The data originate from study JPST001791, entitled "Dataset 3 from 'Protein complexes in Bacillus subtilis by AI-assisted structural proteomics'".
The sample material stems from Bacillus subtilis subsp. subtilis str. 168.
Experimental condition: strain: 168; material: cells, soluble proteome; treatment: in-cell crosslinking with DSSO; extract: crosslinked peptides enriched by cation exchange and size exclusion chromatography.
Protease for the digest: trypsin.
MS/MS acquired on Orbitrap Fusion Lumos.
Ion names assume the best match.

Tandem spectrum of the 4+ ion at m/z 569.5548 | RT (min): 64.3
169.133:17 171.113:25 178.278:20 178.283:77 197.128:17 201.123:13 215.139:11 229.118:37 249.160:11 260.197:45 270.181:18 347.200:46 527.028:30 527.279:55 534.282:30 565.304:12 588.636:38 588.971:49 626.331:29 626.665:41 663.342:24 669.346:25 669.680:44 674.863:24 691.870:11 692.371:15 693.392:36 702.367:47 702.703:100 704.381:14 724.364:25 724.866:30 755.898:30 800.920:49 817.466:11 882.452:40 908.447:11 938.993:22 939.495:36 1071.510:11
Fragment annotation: y6 at 693.39, y6^2 at 347.20, y15^2 at 800.92, y15^3 at 534.28, y16^2 +Y at 882.45, y16^3 at 588.64, y17^2 +L at 938.99, y17^3 at 626.33, y18^3 +E at 669.35, y19^3 +V at 702.37, y19^4 at 527.03, b2 +GI at 171.11, b3 +V at 270.18, p-17^4 at 565.30, y19^4 iso1 at 527.28, y16^3 iso1 at 588.97, y17^3 iso1 at 626.67, y18^3 iso1 at 669.68, y19^3 iso1 at 702.70, y17^2 iso1 at 939.50
Proposed sequence: GIVELYGELHGVSLDPSAYKK
Assignment confidence: fairly high, 90%
Not ruled out: none found
Formula: C104H163N25O32; Theoretical neutral mass: 2274.1896 Da; Error: +0.2 ppm; Explained intensity: 63%; Backbone bonds with an ion: 6 of 20; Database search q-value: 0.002; From protein: ATP-dependent RecD2 DNA helicase (recD2, O34481); Position in protein: 379-399; Organism: Bacillus subtilis; Order taken from the database: G1-I2, G7-D15, P16-K21